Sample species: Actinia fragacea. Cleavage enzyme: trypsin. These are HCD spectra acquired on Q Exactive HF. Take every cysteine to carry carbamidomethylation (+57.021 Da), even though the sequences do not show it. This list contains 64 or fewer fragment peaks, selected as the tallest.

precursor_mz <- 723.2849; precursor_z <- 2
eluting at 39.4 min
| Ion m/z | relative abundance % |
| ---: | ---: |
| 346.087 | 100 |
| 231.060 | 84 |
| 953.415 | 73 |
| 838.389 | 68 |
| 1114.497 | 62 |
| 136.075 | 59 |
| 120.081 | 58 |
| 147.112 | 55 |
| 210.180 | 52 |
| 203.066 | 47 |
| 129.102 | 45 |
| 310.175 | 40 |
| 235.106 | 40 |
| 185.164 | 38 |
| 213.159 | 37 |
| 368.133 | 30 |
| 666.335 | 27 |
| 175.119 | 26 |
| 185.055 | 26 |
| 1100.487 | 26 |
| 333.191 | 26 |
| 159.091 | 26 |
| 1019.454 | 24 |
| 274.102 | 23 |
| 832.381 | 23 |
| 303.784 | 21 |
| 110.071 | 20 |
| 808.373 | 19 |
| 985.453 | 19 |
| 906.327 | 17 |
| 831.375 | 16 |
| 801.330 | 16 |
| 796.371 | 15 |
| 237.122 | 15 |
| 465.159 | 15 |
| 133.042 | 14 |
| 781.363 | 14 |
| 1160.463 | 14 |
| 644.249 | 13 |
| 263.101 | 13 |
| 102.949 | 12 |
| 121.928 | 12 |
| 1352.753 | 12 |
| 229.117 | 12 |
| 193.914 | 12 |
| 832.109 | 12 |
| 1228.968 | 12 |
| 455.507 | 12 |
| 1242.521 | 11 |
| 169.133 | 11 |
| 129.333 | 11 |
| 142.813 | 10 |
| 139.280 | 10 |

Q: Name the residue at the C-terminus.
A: K, lysine.

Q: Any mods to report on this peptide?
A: No, none to report.

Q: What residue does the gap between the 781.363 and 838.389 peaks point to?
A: Spacing 57.026 -> glycine (G), residue mass 57.021.

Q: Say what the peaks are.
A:
mz,ion
147.112,y1 +K
310.175,y2 +Y
781.363,y6
838.389,y7 +G
953.415,y8 +D
1100.487,y9 +F
231.060,b2 +DD
346.087,b3 +D
129.102,y1-H2O
203.066,a2
235.106,int(DF-CO)
263.101,int(DF)
120.081,Imm-F
136.075,Imm-Y

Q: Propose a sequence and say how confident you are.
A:
- DDDFDGDENIYK [99%]

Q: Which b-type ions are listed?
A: b2 and b3.

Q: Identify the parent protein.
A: Protocadherin-like protein (LOC116305383, A0A6P8IZC5, Actinia tenebrosa), residues 3322 to 3333.

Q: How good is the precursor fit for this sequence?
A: Using the theoretical m/z of 723.2888, one obtains an error of -5.4 ppm.

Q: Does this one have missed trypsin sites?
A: It has none.